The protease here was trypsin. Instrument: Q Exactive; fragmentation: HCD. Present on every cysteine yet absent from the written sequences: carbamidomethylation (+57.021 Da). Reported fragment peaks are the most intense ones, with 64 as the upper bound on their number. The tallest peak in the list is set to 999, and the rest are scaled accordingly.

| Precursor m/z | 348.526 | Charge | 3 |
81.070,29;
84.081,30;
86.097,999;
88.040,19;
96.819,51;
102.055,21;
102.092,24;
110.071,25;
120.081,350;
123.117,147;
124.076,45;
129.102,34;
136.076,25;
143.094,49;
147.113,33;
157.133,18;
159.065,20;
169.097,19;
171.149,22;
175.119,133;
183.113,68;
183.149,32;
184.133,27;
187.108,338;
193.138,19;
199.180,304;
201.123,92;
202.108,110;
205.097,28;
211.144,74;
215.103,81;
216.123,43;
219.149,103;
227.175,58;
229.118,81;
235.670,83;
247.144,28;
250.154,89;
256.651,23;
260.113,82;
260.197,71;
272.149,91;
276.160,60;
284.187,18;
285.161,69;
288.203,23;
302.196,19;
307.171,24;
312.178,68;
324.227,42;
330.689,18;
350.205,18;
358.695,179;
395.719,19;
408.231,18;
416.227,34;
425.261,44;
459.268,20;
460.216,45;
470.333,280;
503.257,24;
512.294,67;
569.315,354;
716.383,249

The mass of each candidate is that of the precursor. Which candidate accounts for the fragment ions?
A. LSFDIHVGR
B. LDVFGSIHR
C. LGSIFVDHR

LDVFGSIHR, candidate B. Matching the b and y ions to the spectrum gives 2 for A, 11 for B and 2 for C.

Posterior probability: 99%
Peak labels: 175.119 [y(1)]; 312.178 [y(2)]; 425.261 [y(3)]; 512.294 [y(4)]; 256.651 [y(4)++]; 569.315 [y(5)]; 285.161 [y(5)++]; 716.383 [y(6)]; 358.695 [y(6)++]; 408.231 [y(7)++]; 229.118 [b(2)]; 201.123 [a(2)]; 187.108 [DV-CO internal]; 205.097 [FG internal]; 215.103 [DV internal]; 219.149 [VF-CO internal]; 247.144 [VF internal]; 86.097 [L/I immonium]; 88.040 [D immonium]; 110.071 [H immonium]; 120.081 [F immonium]